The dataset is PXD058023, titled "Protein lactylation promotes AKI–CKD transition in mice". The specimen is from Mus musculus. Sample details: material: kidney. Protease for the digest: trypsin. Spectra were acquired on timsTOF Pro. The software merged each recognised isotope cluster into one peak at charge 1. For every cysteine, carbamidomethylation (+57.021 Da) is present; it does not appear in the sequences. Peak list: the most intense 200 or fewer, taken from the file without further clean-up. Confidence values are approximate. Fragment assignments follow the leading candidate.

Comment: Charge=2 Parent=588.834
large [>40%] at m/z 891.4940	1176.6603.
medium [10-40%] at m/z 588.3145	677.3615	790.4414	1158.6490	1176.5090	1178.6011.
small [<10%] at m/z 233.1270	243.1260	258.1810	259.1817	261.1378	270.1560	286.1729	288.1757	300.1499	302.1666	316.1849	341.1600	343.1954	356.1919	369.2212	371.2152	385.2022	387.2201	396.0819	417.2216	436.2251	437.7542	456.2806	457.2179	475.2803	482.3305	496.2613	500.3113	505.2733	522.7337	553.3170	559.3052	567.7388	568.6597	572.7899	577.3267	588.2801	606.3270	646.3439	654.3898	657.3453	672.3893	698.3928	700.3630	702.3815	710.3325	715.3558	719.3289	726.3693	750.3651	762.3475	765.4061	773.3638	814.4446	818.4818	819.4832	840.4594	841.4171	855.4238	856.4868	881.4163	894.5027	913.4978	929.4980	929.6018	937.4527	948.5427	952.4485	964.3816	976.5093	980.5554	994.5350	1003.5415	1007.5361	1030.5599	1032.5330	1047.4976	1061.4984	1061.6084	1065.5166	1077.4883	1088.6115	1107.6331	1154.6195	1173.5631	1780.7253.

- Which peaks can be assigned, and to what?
  258.18 a2 | 286.17 b2 | 302.17 y3-17 | 387.22 b3 | 500.31 b4 | 505.27 y4 | 553.32 y9^2 | 606.33 y5 | 654.39 b6-18 | 672.39 b6 | 677.36 y6 | 790.44 y7 | 840.46 b7-18 | 891.49 y8 | 929.50 b8 | 1030.56 b9 | 1088.61 y9-17 | 1176.66 prec

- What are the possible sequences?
  AK[hydroxyisobutyryl]TLATWATK
Certainty: 90%

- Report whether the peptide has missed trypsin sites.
  Missed cleavages: none.

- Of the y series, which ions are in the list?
  y4, y5, y6, y7, y8 and y9.

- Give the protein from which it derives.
  Importin subunit beta-1 (Kpnb1, P70168), residues 858 to 867.

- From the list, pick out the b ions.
  b2, b3, b4, b6, b8 and b9.